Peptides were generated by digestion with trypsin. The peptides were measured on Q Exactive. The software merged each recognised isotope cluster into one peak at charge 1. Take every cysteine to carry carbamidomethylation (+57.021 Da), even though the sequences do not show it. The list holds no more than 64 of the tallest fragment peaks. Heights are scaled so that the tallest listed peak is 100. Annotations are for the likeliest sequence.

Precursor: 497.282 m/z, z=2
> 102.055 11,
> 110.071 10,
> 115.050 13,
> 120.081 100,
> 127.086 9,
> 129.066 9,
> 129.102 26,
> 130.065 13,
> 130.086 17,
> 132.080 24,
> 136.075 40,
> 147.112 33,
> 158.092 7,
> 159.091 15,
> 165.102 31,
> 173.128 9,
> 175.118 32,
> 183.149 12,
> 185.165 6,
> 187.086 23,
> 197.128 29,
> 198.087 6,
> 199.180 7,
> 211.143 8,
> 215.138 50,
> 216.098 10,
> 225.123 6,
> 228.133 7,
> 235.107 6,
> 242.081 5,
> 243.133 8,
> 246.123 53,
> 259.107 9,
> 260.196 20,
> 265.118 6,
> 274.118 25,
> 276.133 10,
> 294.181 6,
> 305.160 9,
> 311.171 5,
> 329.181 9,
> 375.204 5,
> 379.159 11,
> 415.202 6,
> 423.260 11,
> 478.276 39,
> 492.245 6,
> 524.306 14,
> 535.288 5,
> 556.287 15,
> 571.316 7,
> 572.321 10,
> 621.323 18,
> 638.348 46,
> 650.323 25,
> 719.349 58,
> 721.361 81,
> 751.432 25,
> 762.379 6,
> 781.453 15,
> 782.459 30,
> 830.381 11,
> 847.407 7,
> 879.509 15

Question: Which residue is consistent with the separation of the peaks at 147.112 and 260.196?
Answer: Here the gap is 113.084, a match for leucine or isoleucine (L/I) with its residue mass of 113.084.

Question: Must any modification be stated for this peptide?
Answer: The answer is no.

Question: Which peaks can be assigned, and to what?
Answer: 147.112 y1 +K, 260.196 y2 +L, 423.260 y3 +Y, 524.306 y4 +T, 638.348 y5 +N, 751.432 y6 +I, 243.133 b2 +EL, 129.102 y1-H2O, 130.086 y1-NH3, 621.323 y5-NH3, 225.123 b2-H2O, 102.055 a1, 215.138 a2, 311.171 int INT-H2O, 329.181 int INT, 379.159 int NTY, 492.245 int INTY, 136.075 Y immonium

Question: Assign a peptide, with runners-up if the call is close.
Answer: ELINTYLK
Est. probability: 0.99
Could also be: n/a